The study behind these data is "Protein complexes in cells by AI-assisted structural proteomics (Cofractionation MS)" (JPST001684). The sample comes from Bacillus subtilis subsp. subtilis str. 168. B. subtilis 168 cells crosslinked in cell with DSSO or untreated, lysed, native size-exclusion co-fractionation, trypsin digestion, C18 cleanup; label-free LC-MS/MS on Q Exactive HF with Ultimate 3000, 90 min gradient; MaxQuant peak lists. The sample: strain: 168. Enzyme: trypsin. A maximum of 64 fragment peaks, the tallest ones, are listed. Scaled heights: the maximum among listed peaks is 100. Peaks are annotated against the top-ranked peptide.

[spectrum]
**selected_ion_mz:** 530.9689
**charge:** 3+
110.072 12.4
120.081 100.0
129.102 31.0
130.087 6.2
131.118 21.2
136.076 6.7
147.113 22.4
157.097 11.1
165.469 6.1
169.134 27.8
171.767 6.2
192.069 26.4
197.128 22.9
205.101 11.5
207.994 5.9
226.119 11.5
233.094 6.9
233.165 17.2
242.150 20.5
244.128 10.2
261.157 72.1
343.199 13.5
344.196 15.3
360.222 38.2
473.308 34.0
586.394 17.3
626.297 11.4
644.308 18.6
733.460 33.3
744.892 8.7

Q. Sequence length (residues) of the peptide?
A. 14 residues.

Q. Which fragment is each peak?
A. {"147.11": "y(1)", "261.16": "y(2)", "360.22": "y(3)", "473.31": "y(4)", "586.39": "y(5)", "733.46": "y(6)", "242.15": "b(2)", "343.20": "b(3)", "129.10": "y(1)-H2O", "130.09": "y(1)-NH3", "244.13": "y(2)-NH3", "644.31": "b(6)-H2O", "169.13": "PV-CO internal", "197.13": "PV internal", "205.10": "TM-CO internal", "233.09": "TM internal", "344.20": "PVF internal", "120.08": "F immonium"}

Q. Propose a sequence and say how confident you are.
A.
1) LQTMSTPVFLIVNK - 99%